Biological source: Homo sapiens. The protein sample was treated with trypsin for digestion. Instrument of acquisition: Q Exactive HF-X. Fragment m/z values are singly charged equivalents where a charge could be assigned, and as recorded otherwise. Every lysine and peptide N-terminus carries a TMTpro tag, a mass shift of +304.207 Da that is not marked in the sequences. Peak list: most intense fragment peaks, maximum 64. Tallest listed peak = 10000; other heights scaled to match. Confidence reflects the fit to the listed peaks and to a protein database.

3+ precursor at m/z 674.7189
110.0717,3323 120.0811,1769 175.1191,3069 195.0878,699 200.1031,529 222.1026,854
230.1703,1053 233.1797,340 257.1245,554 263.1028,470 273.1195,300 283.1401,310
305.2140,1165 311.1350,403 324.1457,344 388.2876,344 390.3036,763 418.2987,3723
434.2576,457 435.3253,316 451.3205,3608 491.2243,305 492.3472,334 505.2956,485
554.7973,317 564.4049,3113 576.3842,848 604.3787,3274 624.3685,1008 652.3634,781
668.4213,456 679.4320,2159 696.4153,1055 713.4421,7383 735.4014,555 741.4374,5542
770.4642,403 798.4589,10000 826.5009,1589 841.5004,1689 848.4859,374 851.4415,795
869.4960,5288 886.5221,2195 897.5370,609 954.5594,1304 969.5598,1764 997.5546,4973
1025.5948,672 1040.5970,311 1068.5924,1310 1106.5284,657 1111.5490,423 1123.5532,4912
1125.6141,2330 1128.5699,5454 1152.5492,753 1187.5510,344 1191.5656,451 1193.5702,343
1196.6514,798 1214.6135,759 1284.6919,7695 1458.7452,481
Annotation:
b4: 798.4589
a3: 713.4421
b3: 741.4374
b5: 869.4960
b6: 997.5546
b1: 418.2987
y1: 451.3205
imm H: 110.0717
b2: 604.3787
y2: 564.4049
b8: 1125.6141
y3: 679.4320
imm F: 120.0811
a6: 969.5598
a5: 841.5004
y4: 826.5009
b7: 1068.5924
y6: 954.5594
tag ion: 305.2140
a2: 576.3842
b9: 1196.6514
a1: 390.3036
HG internal: 195.0878
y7: 1025.5948
y5: 897.5370
GAQ internal: 257.1245
AQ internal: 200.1031
b11: 1458.7452
FD internal: 263.1028
a4: 770.4642
WH internal: 324.1457
b8-NH3^2: 554.7973
a7: 1040.5970
Match: LWHGAQAGAFDLK 99%
Modified residues: only the fixed ones; From protein: Delta-aminolevulinic acid dehydratase (ALAD, P13716); Protein positions: 285-297; Organism: Homo sapiens; Neutral mass: 2021.135 Da; Order not fixed by the main ion series: none